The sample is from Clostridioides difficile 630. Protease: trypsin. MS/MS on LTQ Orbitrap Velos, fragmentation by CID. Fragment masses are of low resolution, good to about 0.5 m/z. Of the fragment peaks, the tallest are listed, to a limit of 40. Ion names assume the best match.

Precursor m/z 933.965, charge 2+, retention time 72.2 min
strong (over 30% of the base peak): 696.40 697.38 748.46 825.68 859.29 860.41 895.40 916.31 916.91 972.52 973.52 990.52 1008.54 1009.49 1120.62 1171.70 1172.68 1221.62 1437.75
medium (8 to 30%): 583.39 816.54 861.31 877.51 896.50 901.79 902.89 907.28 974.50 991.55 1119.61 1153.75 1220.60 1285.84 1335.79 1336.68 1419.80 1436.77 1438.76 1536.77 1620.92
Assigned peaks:
mz,ion
696.40,y6
859.29,y7
972.52,y8
1119.61,y9
1220.60,y10
1335.79,y11
1436.77,y12
748.46,b7
895.40,b8
1008.54,b9
1171.70,b10
1285.84,b11
877.51,b8-H2O
1153.75,b10-H2O
896.50,b8+i
1009.49,b9+i
1172.68,b10+i
Proposed peptide: AFIVTDTFLYNNGYTK
Confidence in the match: 99%
Modifications: none; Intensity explained: 44%; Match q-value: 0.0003; Protein match: Aldehyde-alcohol dehydrogenase (adhE1, Q184F6); Protein positions: 486-501; Taxon: Clostridioides difficile; Neutral mass: 1865.915 Da; Stretches of unproven order: A1-V4, N12-K16